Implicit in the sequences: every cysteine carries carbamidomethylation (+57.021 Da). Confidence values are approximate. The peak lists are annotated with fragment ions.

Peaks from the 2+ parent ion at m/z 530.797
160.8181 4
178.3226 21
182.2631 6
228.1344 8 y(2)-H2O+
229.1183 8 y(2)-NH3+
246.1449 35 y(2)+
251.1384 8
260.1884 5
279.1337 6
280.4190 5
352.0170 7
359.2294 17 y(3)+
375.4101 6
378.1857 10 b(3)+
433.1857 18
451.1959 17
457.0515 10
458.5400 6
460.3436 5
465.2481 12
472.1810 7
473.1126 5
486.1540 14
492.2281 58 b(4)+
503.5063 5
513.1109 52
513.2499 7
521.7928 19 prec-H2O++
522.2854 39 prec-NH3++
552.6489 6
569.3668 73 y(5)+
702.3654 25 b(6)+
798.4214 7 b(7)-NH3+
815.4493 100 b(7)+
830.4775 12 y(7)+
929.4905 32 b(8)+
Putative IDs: {"VMFNPIINL": "99%"}
Elemental formula: C50H81N11O12S
Theoretical neutral mass: 1059.5787 Da
Bond coverage: 6 of 8
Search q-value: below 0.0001
Measured neutral mass: 1059.579 Da

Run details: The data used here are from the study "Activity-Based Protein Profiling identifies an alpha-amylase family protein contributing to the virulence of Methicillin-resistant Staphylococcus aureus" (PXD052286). Species sampled: Staphylococcus aureus. The sample: strain: USA300 JE2; material: cells; medium: tryptic soy agar with 100 mM MgCl2; time: 24 h growth; extract: streptavidin enrichment of probe-labelled proteins. The digest was prepared with trypsin. The instrument in this experiment was LTQ Orbitrap; ions were fragmented by CID.